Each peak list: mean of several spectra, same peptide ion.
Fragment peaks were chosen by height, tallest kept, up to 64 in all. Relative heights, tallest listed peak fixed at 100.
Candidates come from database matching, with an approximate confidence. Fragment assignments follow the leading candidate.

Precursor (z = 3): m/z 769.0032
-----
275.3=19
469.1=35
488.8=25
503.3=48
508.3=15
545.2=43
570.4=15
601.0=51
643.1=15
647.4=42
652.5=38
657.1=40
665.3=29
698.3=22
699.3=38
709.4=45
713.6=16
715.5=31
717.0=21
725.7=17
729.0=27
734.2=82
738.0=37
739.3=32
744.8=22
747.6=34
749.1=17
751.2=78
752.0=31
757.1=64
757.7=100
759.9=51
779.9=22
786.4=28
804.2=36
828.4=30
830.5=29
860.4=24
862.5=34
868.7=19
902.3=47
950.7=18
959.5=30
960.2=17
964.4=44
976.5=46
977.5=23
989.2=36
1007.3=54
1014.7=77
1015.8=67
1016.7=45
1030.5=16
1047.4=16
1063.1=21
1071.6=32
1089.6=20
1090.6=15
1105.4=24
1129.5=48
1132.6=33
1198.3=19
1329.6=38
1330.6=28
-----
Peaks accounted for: 275.3 y2, 488.8 y8++, 503.3 y4, 570.4 b5, 601.0 b11++, 665.3 b12++, 699.3 b6, 713.6 b13-H2O++, 739.3 y13++, 779.9 b14++, 804.2 y14++, 828.4 b7, 862.5 y7, 868.7 y15++, 902.3 b16++, 959.5 b17++, 976.5 y8, 977.5 y8 isotope, 1047.4 y18++, 1105.4 y9, 1129.5 b10, 1329.6 b12, 1330.6 b12 isotope
Interpretation: VLQQTEEGEDAENDDEDLQK, probability 99%
Chemical formula: C92H145N25O44; From protein: Condensin complex subunit 2 (cnd2, Q9Y7R3)

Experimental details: The sample was sourced from Schizosaccharomyces pombe. Ion dissociation was performed by CID. Fragments were measured at unit resolution, so match them within 0.5 m/z.